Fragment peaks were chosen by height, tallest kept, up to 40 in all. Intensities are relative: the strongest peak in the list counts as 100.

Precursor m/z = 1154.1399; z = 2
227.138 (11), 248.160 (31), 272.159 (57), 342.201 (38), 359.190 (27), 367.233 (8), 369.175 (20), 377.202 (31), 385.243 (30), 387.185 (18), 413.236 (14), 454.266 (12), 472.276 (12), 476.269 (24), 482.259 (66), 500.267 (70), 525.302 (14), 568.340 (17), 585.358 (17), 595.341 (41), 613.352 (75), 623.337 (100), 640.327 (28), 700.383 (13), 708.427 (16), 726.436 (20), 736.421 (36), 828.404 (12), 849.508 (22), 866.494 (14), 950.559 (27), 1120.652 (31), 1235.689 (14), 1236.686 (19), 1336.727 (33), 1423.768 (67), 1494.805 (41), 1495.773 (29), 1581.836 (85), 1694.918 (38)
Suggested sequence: SALLDLLSASTDGLTLIFVETK
ID confidence: confident
Alternative assignments: none in contention
Chemical formula: C104H175N23O35
Error: +1.4 ppm
Explained intensity: 88%
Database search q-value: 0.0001
Source protein: ATP-dependent RNA helicase DED1 (DED1, P06634)
Organism: Saccharomyces cerevisiae
Residues whose order the peaks leave open: S1-L3, G13-L14, T21-K22
Matched peaks: 248.16 is y2 +TK, 377.20 is y3 +E, 476.27 is y4 +V, 623.34 is y5 +F, 736.42 is y6 +I, 849.51 is y7 +L, 950.56 is y8 +T, 1120.65 is y10 +GL, 1235.69 is y11 +D, 1336.73 is y12 +T, 1423.77 is y13 +S, 1494.81 is y14 +A, 1581.84 is y15 +S, 1694.92 is y16 +L, 272.16 is b3 +SAL, 385.24 is b4 +L, 500.27 is b5 +D, 613.35 is b6 +L, 726.44 is b7 +L, 359.19 is y3-H2O, 367.23 is b4-H2O, 482.26 is b5-H2O, 595.34 is b6-H2O, 708.43 is b7-H2O, 866.49 is b9-H2O, 472.28 is a5, 585.36 is a6, 342.20 is int. LLD, 387.19 is int. TDGL, 413.24 is int. ALLD, 1236.69 is y11 iso1

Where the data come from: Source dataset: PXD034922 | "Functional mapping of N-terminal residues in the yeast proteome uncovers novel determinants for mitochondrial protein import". The sample analysed here came from Saccharomyces cerevisiae. The sample: strain: BY4741; material: cells; genotype: ARD1-protein A tagged; treatment: bait Ard1p (NatA); extract: IgG affinity purification of translating ribosomes (sel-TRAP). Digestion protease: trypsin. Note that the data were acquired on Q Exactive with HCD fragmentation.